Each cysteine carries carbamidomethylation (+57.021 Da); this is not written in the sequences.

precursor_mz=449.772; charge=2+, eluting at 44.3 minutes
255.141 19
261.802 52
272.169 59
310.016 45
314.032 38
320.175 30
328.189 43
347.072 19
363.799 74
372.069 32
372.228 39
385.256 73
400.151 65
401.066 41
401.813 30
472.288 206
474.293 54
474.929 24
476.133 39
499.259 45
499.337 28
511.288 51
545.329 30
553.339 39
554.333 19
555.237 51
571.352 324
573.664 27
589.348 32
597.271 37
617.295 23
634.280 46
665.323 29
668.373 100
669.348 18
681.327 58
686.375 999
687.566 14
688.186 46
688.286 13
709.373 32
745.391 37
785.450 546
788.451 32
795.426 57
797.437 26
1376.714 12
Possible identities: {"LVDVSIPR": "99%"}
Elemental formula: C40H71N11O12
Calculated mass: 897.5284 Da
Matched intensity: 65%
Backbone bonds with an ion: 6 of 7
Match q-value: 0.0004
Neutral mass: 897.529 Da
Order not shown by the fragments: P7-R8
Peak annotations:
255.141 19 y2-NH3
261.802 52 unassigned
272.169 59 y2
310.016 45 unassigned
314.032 38 unassigned
320.175 30 unassigned
328.189 43 b3
347.072 19 unassigned
363.799 74 unassigned
372.069 32 unassigned
372.228 39 unassigned
385.256 73 y3
400.151 65 unassigned
401.066 41 unassigned
401.813 30 unassigned
472.288 206 y4
474.293 54 unassigned
474.929 24 unassigned
476.133 39 unassigned
499.259 45 unassigned
499.337 28 unassigned
511.288 51 unassigned
545.329 30 unassigned
553.339 39 y5-H2O
554.333 19 y5-NH3
555.237 51 unassigned
571.352 324 y5
573.664 27 unassigned
589.348 32 unassigned
597.271 37 unassigned
617.295 23 unassigned
634.280 46 unassigned
665.323 29 unassigned
668.373 100 y6-H2O
669.348 18 y6-NH3
681.327 58 unassigned
686.375 999 y6
687.566 14 unassigned
688.186 46 unassigned
688.286 13 unassigned
709.373 32 unassigned
745.391 37 unassigned
785.450 546 y7
788.451 32 unassigned
795.426 57 unassigned
797.437 26 unassigned
1376.714 12 unassigned

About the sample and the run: Enzyme used for proteolysis: trypsin. The experiment used timsTOF Pro as its mass spectrometer.